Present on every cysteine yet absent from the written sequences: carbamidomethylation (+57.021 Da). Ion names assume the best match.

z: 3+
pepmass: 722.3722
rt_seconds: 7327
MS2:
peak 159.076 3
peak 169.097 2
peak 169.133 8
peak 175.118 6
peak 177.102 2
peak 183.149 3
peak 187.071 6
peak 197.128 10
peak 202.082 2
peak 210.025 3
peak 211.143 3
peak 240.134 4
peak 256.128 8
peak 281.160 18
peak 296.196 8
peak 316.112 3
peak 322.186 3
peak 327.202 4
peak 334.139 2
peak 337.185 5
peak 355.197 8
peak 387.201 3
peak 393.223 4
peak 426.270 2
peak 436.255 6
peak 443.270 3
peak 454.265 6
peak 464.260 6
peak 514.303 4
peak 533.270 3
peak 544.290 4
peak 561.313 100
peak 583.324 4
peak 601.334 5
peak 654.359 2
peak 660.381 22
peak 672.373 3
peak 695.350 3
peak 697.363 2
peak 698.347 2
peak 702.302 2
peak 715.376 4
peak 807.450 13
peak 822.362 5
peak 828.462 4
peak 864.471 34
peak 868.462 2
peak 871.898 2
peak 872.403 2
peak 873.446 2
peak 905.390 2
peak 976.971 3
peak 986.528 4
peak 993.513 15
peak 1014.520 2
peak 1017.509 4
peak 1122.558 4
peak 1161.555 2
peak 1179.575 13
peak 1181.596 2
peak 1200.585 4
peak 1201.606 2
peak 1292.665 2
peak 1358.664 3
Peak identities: 159.076 b2 | 169.097 internal AP | 169.133 internal PV-CO | 175.118 y1 | 187.071 internal GE | 197.128 internal PV | 202.082 internal SN | 240.134 internal PAA | 256.128 b3 | 281.160 y5^2 | 296.196 internal PVV | 316.112 internal GEE | 322.186 y2 | 327.202 a4 | 334.139 internal EGF | 337.185 b4-H2O | 355.197 b4 | 387.201 internal PAAF | 393.223 y3 | 426.270 a5 | 436.255 b5-H2O | 454.265 b5 | 464.260 y4 | 514.303 internal PVVFA | 544.290 y5-NH3 | 561.313 y5 | 583.324 b6-H2O | 601.334 b6 | 654.359 b7-H2O | 660.381 y6 | 672.373 b7 | 807.450 y7 | 864.471 y8 | 873.446 b9 | 986.528 b10 | 993.513 y9 | 1122.558 y10 | 1161.555 y11-H2O | 1179.575 y11 | 1292.665 y12 | 1358.664 b14
Putative peptide: SAPVVFASNLGEEGFVPAAFR
Posterior probability: 0.99
Not ruled out: nothing close
Formula: C100H149N25O29
Calculated mass: 2164.0953 Da
Precursor error: -0.2 ppm
Explained intensity: 85%
Bonds covered: 18 of 20
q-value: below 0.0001
Protein: Pyochelin synthetase PchE (pchE, G3XCV2)
Protein positions: 441-461
Species: Pseudomonas aeruginosa
Measured neutral mass: 2164.095 Da
Residues the ladder does not order: S1-A2, S8-N9

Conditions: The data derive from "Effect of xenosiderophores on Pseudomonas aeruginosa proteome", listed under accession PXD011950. Organism: Pseudomonas aeruginosa PAO1. Digestion: trypsin. Source instrument: Q Exactive.